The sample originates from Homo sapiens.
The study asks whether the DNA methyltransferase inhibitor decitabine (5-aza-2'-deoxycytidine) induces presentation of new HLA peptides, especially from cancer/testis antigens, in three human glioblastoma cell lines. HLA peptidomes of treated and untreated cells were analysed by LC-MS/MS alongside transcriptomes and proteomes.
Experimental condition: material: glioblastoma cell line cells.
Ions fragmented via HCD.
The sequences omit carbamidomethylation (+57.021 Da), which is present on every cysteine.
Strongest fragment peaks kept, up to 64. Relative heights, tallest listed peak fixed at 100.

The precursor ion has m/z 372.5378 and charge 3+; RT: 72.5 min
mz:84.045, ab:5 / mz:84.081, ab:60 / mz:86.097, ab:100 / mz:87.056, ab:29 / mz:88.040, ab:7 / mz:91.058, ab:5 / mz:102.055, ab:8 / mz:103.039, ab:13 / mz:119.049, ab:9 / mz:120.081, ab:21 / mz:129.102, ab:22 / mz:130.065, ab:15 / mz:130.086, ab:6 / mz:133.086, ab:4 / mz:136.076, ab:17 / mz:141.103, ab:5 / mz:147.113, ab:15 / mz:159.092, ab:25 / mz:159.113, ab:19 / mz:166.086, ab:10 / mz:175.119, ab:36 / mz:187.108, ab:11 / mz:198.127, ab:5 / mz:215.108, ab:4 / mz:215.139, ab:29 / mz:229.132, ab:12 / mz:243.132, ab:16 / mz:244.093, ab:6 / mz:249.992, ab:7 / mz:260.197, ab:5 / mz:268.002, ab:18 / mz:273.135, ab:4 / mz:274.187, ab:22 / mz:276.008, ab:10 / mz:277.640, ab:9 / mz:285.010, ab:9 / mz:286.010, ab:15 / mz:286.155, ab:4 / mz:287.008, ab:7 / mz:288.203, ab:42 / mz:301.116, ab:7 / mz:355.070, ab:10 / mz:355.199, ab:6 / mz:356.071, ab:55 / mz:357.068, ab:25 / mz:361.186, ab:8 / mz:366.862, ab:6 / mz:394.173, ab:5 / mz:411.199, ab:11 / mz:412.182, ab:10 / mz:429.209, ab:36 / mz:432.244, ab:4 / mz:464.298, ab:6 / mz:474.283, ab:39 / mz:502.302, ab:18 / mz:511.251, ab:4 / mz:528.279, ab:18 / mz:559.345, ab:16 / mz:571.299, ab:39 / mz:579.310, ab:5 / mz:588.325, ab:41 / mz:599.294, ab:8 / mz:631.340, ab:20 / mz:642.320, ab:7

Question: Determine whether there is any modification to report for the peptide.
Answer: No, there is none to report.

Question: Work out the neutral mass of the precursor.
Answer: 1114.592 Da, found by subtracting 1.00728 from the m/z and multiplying the difference by 3.

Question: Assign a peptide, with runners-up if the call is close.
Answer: {"KNEGVNWLR": "secure"}

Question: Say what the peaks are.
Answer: immonium E-H2O (84.045), immonium K-NH3 (84.081), immonium L/I (86.097), immonium N (87.056), immonium E (102.055), immonium W (159.092), y1 (175.119), b4++ (215.108), y3-NH3++ (229.132), int(NE) (244.093), y4-NH3++ (286.155), y2 (288.203), int(NEG) (301.116), prec-NH3+++ (366.862), b4-H2O (411.199), b4-NH3 (412.182), b4 (429.209), y3 (474.283), b5-NH3 (511.251), b5 (528.279), y4-NH3 (571.299), y4 (588.325), b6 (642.320)

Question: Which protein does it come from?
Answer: Charged multivesicular body protein 1a (CHMP1A, Q9HD42), residues 56 to 64.

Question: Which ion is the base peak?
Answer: Assignment for m/z 86.097: immonium L/I, i.e. the immonium ion of leucine or isoleucine.